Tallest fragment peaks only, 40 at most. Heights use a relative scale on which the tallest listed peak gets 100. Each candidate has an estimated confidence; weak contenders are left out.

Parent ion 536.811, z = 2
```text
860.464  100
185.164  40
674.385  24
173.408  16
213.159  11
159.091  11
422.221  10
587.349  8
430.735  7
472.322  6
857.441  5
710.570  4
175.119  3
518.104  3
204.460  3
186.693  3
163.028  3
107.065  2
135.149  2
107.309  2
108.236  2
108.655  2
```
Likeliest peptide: VIWSDLLAR [near certain, 99%]
PTMs: none; Formula: C50H81N13O13; Explained intensity: 83%; Cleavages seen: 5 of 8; From protein: Anthranilate phosphoribosyltransferase (trpD, A0A0D8FU01); Position in protein: 39-47; Protein's organism: Ferrimicrobium acidiphilum; Observed mass: 1071.607 Da; Order not shown by the fragments: V1-I2, L6-A8
Fragment matches:
mz,ion
159.091,immonium W
175.119,y1
185.164,a2
213.159,b2
422.221,y7-NH3²⁺
430.735,y7²⁺
472.322,y4
587.349,y5
674.385,y6
860.464,y7

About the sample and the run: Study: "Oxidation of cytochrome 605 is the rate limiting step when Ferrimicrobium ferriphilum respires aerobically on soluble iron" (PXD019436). The sample was sourced from Ferrimicrobium acidiphilum DSM 19497. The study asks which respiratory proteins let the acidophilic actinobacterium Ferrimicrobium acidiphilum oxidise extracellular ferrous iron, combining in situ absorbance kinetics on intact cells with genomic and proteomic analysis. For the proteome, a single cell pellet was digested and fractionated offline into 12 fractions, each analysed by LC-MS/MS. Sample conditions: strain: DSM 19497; material: cells. The protease here was trypsin. Instrument: Orbitrap Fusion; fragmentation: HCD.